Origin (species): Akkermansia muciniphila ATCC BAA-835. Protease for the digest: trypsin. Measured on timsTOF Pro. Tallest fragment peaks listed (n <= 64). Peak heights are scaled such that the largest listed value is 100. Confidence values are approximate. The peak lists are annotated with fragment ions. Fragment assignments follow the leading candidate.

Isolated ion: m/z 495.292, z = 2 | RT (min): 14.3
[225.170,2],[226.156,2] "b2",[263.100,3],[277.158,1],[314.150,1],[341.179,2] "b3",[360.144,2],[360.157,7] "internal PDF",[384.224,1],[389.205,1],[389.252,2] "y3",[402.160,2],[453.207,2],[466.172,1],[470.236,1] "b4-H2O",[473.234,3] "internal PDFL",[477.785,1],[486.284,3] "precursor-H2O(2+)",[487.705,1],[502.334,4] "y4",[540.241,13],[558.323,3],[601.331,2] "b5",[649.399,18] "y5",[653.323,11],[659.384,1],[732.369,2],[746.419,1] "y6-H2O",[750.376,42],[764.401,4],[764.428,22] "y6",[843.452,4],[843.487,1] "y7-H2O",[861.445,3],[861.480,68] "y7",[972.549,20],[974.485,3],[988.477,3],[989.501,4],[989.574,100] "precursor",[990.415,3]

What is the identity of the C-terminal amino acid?
Arginine (R).

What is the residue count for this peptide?
8 residues.

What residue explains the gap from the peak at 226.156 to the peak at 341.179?
The gap equals 115.023 and corresponds to aspartate (D), which has a residue mass of 115.027.

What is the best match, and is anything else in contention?
KPDFLLTR
Certainty: very high
Could also be: none

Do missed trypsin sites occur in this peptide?
Count: 0.

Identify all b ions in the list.
b2, b3 and b5.

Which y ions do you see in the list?
y3, y4, y5, y6 and y7.